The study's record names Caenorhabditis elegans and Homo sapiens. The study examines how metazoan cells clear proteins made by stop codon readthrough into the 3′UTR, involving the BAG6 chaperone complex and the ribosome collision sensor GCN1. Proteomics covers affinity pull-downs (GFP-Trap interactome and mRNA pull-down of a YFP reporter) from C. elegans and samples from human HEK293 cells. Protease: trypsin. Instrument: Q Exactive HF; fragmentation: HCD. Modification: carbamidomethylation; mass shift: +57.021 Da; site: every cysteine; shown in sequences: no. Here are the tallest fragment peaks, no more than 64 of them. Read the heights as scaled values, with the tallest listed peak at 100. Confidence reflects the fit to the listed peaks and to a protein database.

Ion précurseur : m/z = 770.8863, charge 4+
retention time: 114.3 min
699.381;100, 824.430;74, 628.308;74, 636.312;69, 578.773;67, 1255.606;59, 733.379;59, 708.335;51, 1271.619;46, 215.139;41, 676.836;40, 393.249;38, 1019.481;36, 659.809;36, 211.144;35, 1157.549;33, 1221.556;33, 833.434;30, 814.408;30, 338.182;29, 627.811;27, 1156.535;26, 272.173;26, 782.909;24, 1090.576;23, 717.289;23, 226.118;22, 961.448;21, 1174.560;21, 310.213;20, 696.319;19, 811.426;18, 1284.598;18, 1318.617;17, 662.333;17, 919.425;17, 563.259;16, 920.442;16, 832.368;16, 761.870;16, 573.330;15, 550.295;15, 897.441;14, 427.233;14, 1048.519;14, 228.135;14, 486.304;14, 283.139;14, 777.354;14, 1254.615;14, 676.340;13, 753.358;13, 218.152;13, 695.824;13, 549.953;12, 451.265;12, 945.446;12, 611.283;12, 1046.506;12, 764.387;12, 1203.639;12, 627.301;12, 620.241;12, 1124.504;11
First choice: PEHQAVDIEHVPIVTPPPYM(ox)DPANAQAK
Conf.: 99%
Calculated monoisotopic mass: 3079.5073 Da
Explained intensity: 61%
Cleavages seen: 17 of 27
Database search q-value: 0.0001
Protein match: LITAF domain-containing protein (CELE_T04C12.11, F5GUG4)
Marked peaks: int PI at 211.144, y2 at 218.152, int PAN at 283.139, int VPI at 310.213, b5 at 563.259, b10++ at 578.773, y11++ at 611.283, int PPYM(ox)D at 620.241, y12-CH4SO++ at 627.811, b11++ at 628.308, y12++ at 659.809, b6 at 662.333, y13-CH4SO++ at 676.340, b12++ at 676.836, y7 at 699.381, y13++ at 708.335, int PPPYM(ox)D at 717.289, b13++ at 733.379, b7 at 777.354, b14++ at 782.909, y8 at 814.408, b15-H2O++ at 824.430, b15++ at 833.434, y9-CH4SO at 897.441, y9 at 961.448, b9 at 1019.481, y10 at 1124.504, b10 at 1156.535, y11 at 1221.556, y12-CH4SO at 1254.615, b11 at 1255.606, y12 at 1318.617